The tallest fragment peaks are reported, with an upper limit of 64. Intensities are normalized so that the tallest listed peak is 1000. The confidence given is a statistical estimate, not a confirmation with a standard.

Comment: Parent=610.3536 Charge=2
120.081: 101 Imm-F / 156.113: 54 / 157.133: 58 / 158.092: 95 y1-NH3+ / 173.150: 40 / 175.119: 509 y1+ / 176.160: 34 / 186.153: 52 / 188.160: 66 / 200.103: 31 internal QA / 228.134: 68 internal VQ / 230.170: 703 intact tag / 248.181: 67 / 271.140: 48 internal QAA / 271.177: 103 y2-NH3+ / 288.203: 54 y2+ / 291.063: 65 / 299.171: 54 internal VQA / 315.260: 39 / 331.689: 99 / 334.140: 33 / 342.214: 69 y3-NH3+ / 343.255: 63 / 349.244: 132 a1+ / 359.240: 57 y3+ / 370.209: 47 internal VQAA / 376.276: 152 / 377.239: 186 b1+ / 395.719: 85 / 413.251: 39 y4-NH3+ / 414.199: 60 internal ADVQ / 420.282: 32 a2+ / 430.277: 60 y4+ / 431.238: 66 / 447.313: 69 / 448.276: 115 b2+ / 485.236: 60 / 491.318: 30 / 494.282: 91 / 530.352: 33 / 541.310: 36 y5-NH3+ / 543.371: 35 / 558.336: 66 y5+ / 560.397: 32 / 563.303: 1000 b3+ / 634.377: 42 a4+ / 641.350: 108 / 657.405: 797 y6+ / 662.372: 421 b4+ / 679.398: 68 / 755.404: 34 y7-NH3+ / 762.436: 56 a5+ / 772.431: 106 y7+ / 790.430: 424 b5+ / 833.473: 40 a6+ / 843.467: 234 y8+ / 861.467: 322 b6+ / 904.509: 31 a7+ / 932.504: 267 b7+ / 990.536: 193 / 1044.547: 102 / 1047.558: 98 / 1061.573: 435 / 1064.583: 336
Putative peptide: [TMT6plex]-FADVQAAIR
Confidence: 0.99
Other contenders: -
Intensity explained: 71% | Cleavages seen: 8 of 8

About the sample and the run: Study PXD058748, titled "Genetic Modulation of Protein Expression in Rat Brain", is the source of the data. Origin (species): Rattus norvegicus. Conditions of this sample: material: whole brain. Proteins were subjected to digestion with trypsin. MS2 spectra: HCD, acquired on Orbitrap Fusion.